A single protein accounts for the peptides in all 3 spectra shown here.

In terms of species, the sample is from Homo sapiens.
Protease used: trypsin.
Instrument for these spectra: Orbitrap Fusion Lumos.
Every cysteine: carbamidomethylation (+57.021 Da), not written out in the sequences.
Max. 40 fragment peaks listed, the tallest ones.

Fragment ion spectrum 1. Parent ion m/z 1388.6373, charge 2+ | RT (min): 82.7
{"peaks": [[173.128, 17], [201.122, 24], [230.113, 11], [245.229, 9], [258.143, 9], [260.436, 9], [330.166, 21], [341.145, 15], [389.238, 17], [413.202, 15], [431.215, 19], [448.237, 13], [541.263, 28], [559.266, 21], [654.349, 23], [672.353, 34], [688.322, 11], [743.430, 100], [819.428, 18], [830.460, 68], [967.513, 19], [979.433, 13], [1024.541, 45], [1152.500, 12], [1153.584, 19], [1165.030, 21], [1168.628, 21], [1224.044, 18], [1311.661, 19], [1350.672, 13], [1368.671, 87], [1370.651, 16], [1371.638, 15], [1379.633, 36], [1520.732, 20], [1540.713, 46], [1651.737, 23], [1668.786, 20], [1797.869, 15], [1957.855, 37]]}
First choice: SLETQLFCEQGDGGTEGHSPSGILEK
Probability correct: 0.99
Alternatives: -
Ion assignments:
* 743.430 = y(7)
* 1368.671 = y(14)
* 830.460 = y(8)
* 1540.713 = y(16)
* 1024.541 = y(10)
* 1957.855 = y(19)
* 1379.633 = p-18^2+
* 672.353 = b(6)
* 541.263 = b(5)-18
* 201.122 = b(2)
* 1651.737 = y(17)-17
* 654.349 = b(6)-18
* 559.266 = b(5)
* 1165.030 = y(22)-17^2+
* 330.166 = b(3)
* 1668.786 = y(17)
* 431.215 = b(4)
* 967.513 = y(9)
* 1153.584 = y(11)
* 1311.661 = y(13)
* 1224.044 = y(23)^2+
* 819.428 = b(7)
* 389.238 = y(3)
* 173.128 = a(2)
* 413.202 = b(4)-18
* 979.433 = y(19)^2+
* 1350.672 = y(14)-18
* 230.113 = int(TQ)
* 258.143 = y(2)-18

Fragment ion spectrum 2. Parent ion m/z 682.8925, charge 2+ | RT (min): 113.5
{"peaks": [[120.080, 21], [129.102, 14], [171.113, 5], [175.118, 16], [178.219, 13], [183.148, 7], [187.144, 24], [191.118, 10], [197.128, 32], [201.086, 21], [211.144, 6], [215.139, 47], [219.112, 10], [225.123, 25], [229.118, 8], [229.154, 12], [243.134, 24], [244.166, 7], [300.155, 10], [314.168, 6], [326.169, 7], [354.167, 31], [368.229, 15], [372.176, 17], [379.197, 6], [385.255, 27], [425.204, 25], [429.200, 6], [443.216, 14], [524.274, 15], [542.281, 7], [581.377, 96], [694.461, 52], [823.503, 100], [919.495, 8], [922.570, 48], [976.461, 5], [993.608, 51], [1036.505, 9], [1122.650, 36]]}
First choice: ELEAVELPVPIR
Probability correct: 0.99
Alternatives: -
Ion assignments:
* 823.503 = y(7)
* 581.377 = y(5)
* 694.461 = y(6)
* 993.608 = y(9)
* 922.570 = y(8)
* 215.139 = a(2)
* 1122.650 = y(10)
* 197.128 = int(PV)
* 354.167 = b(3)-18
* 385.255 = y(3)
* 425.204 = b(4)-18
* 225.123 = b(2)-18
* 243.134 = b(2)
* 201.086 = int(EA)
* 372.176 = b(3)
* 175.118 = y(1)
* 368.229 = y(3)-17
* 524.274 = b(5)-18
* 443.216 = b(4)
* 300.155 = int(EAV)
* 229.118 = int(VE)
* 183.148 = int(LP-28)
* 542.281 = b(5)
* 314.168 = int(LEA)
* 429.200 = int(EAVE)
* 211.144 = int(LP)
* 171.113 = int(AV)

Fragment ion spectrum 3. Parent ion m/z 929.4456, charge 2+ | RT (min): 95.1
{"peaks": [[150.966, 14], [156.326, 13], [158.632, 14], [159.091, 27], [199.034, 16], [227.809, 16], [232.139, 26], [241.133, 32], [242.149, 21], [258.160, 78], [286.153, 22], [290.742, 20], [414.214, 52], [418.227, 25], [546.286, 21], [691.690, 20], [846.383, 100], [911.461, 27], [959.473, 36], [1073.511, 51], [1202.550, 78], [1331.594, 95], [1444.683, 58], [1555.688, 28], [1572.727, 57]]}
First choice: WVQLEENLGENGAWGR
Probability correct: 0.99
Alternatives: -
Ion assignments:
* 846.383 = y(8)
* 1331.594 = y(12)
* 1202.550 = y(11)
* 258.160 = a(2)
* 1444.683 = y(13)
* 1572.727 = y(14)
* 414.214 = b(3)
* 1073.511 = y(10)
* 959.473 = y(9)
* 1555.688 = y(14)-17
* 159.091 = imm(W)
* 232.139 = y(2)
* 418.227 = y(3)
* 286.153 = b(2)
* 546.286 = y(5)
* 242.149 = int(QL)

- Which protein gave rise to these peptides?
  Band 3 anion transport protein (SLC4A1, P02730).

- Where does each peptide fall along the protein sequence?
  WVQLEENLGENGAWGR (81-96), SLETQLFCEQGDGGTEGHSPSGILEK (194-219), ELEAVELPVPIR (252-263).

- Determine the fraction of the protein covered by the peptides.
  54 of the 911 residues, or 6%.